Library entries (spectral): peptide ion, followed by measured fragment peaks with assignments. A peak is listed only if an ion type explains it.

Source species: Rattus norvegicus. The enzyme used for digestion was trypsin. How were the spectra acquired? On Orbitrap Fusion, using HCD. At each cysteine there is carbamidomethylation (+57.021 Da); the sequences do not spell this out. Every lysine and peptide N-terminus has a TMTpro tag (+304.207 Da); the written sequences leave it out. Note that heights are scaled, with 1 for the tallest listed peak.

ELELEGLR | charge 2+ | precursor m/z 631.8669
158.092|0.28 = y1-NH3;175.119|0.76 = y1;215.139|0.10 = int(LE-CO);243.134|0.28 = int(LE);305.214|0.10 = tag ion;328.198|0.19 = y3-NH3;
345.224|1.00 = y3;356.218|0.12 = int(LEL);406.262|0.10 = a1;434.257|0.39 = b1;474.267|0.09 = y4;485.260|0.10 = int(LELE);
547.341|0.18 = b2;587.351|0.62 = y5;648.389|0.09 = a3;676.383|0.74 = b3;716.393|0.11 = y6;789.467|0.34 = b4;
829.478|0.49 = y7;890.515|0.09 = a5;918.510|0.46 = b5
Match confidence: 0.95